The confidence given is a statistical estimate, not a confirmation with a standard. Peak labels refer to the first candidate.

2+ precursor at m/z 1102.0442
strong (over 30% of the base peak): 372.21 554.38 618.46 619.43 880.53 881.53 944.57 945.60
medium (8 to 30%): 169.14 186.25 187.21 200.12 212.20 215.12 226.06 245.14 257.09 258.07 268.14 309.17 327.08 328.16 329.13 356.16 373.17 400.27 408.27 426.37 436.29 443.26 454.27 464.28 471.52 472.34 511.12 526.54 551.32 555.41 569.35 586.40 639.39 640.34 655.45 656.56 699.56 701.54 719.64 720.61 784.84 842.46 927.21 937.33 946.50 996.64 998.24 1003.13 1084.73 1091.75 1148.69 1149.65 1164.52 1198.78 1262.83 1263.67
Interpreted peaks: 618.46 [y5+], 719.64 [y6+], 944.57 [y8+], 1091.75 [y9+], 1148.69 [y10+], 1262.83 [y11+], 215.12 [b2+], 329.13 [b3+], 400.27 [b4+], 471.52 [b5+], 586.40 [b6+], 842.46 [b9+], 454.27 [b5-NH3+], 569.35 [b6-NH3+], 639.39 [b7-H2O+], 187.21 [a2+], 372.21 [a4+], 443.26 [a5+], 619.43 [y5+ iso1], 945.60 [y8+ iso1]
Proposed peptide: TLNAADAQGVNGFPQTPM[Oxidation]QVK (0.99)
Modified residues: oxidation on M18 | Molecular formula: C94H151N27O32S | Monoisotopic mass: 2202.0739 Da | Matched intensity: 44% | Cleavages seen: 12 of 20 | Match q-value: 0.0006 | Source protein: Crh-like protein (FOXG_05950, A0A0J9WLB1) | Residues: 185-205 | Protein's organism: Fusarium oxysporum | Measured neutral mass: 2202.074 Da | Residues whose order the peaks leave open: T1-L2, A7-G9, P14-Q15, P17-K21

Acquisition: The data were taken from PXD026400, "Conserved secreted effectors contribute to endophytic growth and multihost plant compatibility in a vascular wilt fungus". In terms of species, the sample is from Fusarium oxysporum f. sp. lycopersici 4287. The study looks for fungal effectors (Early Root Compatibility effectors) that Fusarium oxysporum secretes during early growth on host and non-host plant roots. Secreted proteins were profiled by LC-MS/MS from apoplastic fluid of infected tomato roots or from fungal culture filtrate. Only one run, likely a culture filtrate sample, is included here. The sample: strain: 4287; extract: secreted proteins, 3 kDa cutoff concentrate, in-gel trypsin digest. Digestion: trypsin. Instrument used: LTQ Orbitrap Elite. The fragment scans are low resolution (about ±0.5 m/z).